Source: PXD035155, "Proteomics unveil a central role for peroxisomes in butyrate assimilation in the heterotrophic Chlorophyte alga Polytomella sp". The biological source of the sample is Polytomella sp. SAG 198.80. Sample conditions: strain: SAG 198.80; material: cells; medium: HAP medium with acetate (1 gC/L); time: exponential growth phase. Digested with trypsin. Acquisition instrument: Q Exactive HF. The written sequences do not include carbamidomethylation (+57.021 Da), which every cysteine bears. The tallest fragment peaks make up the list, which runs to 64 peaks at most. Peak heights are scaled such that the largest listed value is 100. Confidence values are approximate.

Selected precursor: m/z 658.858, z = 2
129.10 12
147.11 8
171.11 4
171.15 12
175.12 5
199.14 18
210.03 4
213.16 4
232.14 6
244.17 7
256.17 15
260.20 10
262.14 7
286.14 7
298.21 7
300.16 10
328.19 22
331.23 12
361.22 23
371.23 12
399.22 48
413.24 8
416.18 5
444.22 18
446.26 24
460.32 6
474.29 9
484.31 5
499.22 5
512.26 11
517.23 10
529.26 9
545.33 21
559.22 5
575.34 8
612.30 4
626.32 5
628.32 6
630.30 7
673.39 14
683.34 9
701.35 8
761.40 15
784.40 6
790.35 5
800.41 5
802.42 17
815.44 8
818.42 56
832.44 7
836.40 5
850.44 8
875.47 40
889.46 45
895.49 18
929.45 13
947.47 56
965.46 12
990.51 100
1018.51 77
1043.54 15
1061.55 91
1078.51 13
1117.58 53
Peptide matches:
1. AALATSEQALVDK | almost certain, 99%
Molecular formula: C56H97N15O21
Share of listed intensity explained: 37%
Cleavages seen: 8 of 12
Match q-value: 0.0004
Observed mass: 1315.701 Da
Stretches of unproven order: A1-L3, S6-E7, L10-V11
Identified fragments: 129.10 = y1-H2O | 147.11 = y1 | 256.17 = b3 | 262.14 = y2 | 328.19 = internal LVD | 399.22 = internal ALVD | 416.18 = internal SEQA | 474.29 = y4 | 545.33 = y5 | 673.39 = y6 | 889.46 = y8 | 990.51 = y9 | 1043.54 = y10-H2O | 1061.55 = y10
Likely interfering peptide: VVVAEGGEDVTIK [z=2] - 199.14 = b2 | 260.20 = y2 | 298.21 = b3 | 460.32 = y4 | 575.34 = y5 | 761.40 = y7 | 818.42 = y8 | 947.47 = y9 | 1018.51 = y10 | 1117.58 = y11